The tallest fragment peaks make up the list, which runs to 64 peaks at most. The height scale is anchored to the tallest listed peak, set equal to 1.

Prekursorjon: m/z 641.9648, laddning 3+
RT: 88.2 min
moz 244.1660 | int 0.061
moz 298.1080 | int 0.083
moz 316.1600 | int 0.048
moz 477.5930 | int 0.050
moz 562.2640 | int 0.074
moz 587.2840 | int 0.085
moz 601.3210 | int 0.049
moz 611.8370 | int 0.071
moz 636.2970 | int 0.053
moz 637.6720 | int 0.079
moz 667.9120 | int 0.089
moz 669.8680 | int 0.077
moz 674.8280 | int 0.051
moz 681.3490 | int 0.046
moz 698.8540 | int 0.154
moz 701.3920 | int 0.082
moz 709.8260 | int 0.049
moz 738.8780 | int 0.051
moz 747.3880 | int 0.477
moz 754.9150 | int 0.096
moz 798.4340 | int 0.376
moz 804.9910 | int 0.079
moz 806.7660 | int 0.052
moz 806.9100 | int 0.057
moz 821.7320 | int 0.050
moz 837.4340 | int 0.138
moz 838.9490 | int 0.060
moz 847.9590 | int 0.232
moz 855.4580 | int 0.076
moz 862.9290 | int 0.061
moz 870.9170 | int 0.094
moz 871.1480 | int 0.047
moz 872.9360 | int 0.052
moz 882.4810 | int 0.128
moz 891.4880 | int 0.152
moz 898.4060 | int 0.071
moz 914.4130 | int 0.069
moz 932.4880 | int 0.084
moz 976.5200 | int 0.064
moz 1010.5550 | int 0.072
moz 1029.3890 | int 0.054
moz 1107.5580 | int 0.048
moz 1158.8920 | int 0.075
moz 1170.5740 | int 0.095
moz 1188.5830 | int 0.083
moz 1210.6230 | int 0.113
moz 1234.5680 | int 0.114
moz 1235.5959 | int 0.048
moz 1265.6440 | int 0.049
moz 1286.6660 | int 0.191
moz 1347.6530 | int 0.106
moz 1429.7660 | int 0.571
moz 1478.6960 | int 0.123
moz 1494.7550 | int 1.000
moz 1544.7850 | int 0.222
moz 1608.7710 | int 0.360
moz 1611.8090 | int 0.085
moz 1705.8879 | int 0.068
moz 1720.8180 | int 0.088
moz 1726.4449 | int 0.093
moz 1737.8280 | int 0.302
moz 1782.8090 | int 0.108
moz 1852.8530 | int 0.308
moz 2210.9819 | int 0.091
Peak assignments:
m/z 932.4880: y7
m/z 698.8540: y11(2+)
m/z 747.3880: y12(2+) +P
m/z 1608.7710: y13 +D
m/z 1737.8280: y14 +E
m/z 1852.8530: y15 +D
m/z 1429.7660: y12-64
m/z 738.8780: y12-17(2+)
m/z 1544.7850: y13-64
m/z 1720.8180: y14-17
m/z 298.1080: b3-18
m/z 636.2970: precursor-17(3+)
m/z 562.2640: int. PIM(ox)GF
Peptide candidates:
1. ADEDPIM(ox)GFHQM(ox)FLLK [0.90]
Chemical formula: C86H130N20O26S2
Theoretical neutral mass: 1922.8907 Da
Precursor mass error: -9.4 ppm
Matched intensity: 34%
Cleavages seen: 6 of 15
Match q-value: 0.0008
Protein's organism: Homo sapiens
Residues whose order the peaks leave open: I6-F9, H10-K16

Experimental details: The sample comes from Homo sapiens. Sample conditions: material: esophageal biopsy. Digestion enzyme: trypsin. Instrument: timsTOF Pro 2.